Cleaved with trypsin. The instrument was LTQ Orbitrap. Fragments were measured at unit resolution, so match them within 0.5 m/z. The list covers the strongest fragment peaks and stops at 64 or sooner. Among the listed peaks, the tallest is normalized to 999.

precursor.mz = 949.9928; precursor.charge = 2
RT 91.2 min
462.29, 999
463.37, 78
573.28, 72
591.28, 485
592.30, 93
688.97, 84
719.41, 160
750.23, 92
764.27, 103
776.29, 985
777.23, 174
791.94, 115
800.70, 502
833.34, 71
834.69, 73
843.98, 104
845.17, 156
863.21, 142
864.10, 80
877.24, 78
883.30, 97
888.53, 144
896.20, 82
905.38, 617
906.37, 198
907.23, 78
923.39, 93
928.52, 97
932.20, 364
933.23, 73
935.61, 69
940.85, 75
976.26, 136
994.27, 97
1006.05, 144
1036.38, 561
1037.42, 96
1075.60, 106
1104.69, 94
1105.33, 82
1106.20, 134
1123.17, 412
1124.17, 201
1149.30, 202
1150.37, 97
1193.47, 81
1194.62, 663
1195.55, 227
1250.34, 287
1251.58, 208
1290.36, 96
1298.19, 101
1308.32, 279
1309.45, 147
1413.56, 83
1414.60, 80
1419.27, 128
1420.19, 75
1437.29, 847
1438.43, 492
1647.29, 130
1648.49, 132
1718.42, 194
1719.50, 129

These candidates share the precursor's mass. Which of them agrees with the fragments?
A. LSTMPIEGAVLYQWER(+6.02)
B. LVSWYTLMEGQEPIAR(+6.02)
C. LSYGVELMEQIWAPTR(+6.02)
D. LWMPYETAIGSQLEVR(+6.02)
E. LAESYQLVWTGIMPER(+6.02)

The answer is B.

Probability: 99%
Assignments: 462.29 (y4+), 591.28 (y5+), 719.41 (y6+), 776.29 (y7+), 905.38 (y8+), 1036.38 (y9+), 1149.30 (y10+), 1250.34 (y11+), 1413.56 (y12+), 800.70 (y13++), 843.98 (y14++), 750.23 (b6+), 863.21 (b7+), 994.27 (b8+), 1123.17 (b9+), 1308.32 (b11+), 1437.29 (b12+), 573.28 (y5-H2O+), 834.69 (y14-H2O++), 845.17 (b7-H2O+), 976.26 (b8-H2O+), 1105.33 (b9-H2O+), 1290.36 (b11-H2O+), 940.85 (prec-H2O++), 463.37 (y4+ M+1), 592.30 (y5+ M+1), 777.23 (y7+ M+1), 864.10 (b7+ M+1), 906.37 (y8+ M+1), 1037.42 (y9+ M+1), 1124.17 (b9+ M+1), 1150.37 (y10+ M+1), 1309.45 (b11+ M+1), 1414.60 (y12+ M+1), 1438.43 (b12+ M+1)